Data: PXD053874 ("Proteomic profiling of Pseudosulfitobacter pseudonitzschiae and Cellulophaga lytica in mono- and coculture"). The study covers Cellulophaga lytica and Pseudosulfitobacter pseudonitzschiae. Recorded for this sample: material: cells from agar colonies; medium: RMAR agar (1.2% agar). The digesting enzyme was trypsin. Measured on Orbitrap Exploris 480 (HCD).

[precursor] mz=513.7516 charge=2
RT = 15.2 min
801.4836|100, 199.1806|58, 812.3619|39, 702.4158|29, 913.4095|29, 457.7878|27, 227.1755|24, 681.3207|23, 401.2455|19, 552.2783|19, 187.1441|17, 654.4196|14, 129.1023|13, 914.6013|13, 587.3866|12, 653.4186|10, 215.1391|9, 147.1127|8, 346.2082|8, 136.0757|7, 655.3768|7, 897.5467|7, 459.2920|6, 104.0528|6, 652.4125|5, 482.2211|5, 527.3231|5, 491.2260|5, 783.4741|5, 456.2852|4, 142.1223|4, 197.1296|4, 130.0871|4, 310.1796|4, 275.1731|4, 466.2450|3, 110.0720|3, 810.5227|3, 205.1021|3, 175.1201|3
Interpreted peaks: 104.05 Imm-M; 129.10 y1-H2O; 130.09 y1-NH3; 136.08 Imm-Y; 147.11 y1; 187.14 a2; 197.13 b2-H2O; 215.14 b2; 310.18 y2; 552.28 y5; 681.32 y6; 812.36 y7; 913.41 y8
ID: ITMEGGQYK
Confidence: 99%
Intensity explained: 32% | Protein's organism: Cellulophaga lytica | Precursor neutral mass: 1025.489 Da
Likely also present: IIVDKIAQK, charge 2, m/z 514.33; its peaks: 227.18 b2; 275.17 y2; 346.21 y3; 459.29 y4; 587.39 y5; 702.42 y6; 801.48 y7